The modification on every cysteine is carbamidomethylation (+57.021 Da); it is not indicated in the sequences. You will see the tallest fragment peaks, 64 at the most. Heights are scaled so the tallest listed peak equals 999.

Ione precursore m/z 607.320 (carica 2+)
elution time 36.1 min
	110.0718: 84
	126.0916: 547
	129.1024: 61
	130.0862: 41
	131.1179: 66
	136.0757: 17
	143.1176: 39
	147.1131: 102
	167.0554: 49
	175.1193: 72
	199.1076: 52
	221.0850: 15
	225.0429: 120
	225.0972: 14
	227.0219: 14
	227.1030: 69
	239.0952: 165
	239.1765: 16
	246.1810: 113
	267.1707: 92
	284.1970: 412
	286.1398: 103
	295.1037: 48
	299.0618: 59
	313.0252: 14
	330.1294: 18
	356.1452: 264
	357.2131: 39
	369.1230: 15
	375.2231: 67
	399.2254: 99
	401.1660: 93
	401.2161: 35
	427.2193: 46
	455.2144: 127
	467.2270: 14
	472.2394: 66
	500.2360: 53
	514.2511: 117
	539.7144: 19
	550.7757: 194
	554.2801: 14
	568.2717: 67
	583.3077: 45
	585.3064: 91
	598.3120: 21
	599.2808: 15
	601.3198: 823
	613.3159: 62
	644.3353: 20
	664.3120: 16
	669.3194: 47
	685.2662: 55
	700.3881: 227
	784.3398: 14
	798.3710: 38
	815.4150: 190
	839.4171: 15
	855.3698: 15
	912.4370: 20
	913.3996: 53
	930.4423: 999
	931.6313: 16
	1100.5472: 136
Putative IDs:
1) LK[Acetyl]DDVPEEVK 95%
Elemental formula: C53H88N12O20; Calculated monoisotopic mass: 1212.6238 Da; Bonds covered: 8 of 9; From protein: Mitochondrial tRNA methylthiotransferase CDK5RAP1 (CDK5RAP1, Q96SZ6); Protein positions: 486-495; Organism: Homo sapiens; Measured neutral mass: 1212.625 Da; Residues the ladder does not order: P6-E7
Interpreted peaks:
y1: 147.1131
y2: 246.1810
y3: 375.2231
y5: 601.3198
y6: 700.3881
y7: 815.4150
y8: 930.4423
y9: 1100.5472
y9^2+: 550.7757
b2: 284.1970
b3: 399.2254
b4: 514.2511
b5: 613.3159
b7: 839.4171
y1-18: 129.1024
y1-17: 130.0862
y3-18: 357.2131
y5-18: 583.3077
y8-18: 912.4370
b2-17: 267.1707
precursor-18^2+: 598.3120
int(PE-28): 199.1076
int(PE): 227.1030
int(K[Acetyl]D): 286.1398
int(DDV): 330.1294
int(PEE): 356.1452
int(K[Acetyl]DD): 401.1660
int(VPEE): 455.2144
int(K[Acetyl]DDV): 500.2360
immonium K(ac)-17: 126.0916
immonium K(ac): 143.1176

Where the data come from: The sample was sourced from Homo sapiens. The protein sample was treated with trypsin for digestion. Peptides were fragmented with HCD.